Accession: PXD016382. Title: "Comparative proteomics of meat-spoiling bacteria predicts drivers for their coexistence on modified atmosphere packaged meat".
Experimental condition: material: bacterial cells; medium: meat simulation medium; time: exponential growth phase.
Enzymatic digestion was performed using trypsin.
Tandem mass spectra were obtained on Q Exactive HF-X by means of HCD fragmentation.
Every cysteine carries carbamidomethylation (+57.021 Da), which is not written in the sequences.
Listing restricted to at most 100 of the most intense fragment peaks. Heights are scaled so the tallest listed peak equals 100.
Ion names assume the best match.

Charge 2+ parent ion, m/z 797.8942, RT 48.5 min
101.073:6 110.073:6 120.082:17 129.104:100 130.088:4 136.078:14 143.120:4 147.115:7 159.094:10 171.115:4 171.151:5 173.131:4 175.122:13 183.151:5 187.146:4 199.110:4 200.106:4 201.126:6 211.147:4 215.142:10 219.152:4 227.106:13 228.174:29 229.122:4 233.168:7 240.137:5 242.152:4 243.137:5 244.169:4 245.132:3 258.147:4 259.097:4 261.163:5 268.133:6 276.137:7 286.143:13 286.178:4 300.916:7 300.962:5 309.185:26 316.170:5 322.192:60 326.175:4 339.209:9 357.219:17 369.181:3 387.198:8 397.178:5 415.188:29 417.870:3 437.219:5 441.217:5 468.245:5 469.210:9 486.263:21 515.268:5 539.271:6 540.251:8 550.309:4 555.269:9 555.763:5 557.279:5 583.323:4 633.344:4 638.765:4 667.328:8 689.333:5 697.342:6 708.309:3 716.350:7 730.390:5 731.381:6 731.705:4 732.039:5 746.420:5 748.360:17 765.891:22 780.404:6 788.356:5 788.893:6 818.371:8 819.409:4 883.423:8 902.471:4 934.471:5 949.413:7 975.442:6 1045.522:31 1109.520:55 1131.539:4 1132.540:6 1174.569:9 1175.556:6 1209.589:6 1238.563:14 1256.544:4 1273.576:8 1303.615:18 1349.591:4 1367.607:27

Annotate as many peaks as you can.
175.122 y1 +R; 322.192 y2 +F; 437.219 y3 +D; 550.309 y4 +L; 697.342 y5 +M[Oxidation]; 883.423 y6 +W; 1109.520 y8 +PE; 555.269 y8++; 1238.563 y9 +E; 1367.607 y10 +E; 748.360 y11++ +K; 228.174 b2 +VK; 357.219 b3 +E; 486.263 b4 +E; 583.323 b5 +P; 1273.576 b10; 633.344 y5-CH4SO; 1045.522 y8-CH4SO; 1174.569 y9-CH4SO; 1303.615 y10-CH4SO; 1349.591 y10-H2O; 211.147 b2-NH3; 339.209 b3-H2O; 468.245 b4-H2O; 441.217 b7-NH3++; 1209.589 b10-CH4SO; 1256.544 b10-NH3; 765.891 p-CH4SO++; 788.893 p-H2O++; 120.082 immonium F; 159.094 immonium W

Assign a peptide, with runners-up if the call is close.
{"VKEEPEWM[Oxidation]LDFR": "99%"}

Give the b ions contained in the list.
b2, b3, b4, b5 and b10.

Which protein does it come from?
Fe-S cluster assembly protein SufB (sufB, A0AAW9K441, Carnobacterium maltaromaticum), residues 45 to 56.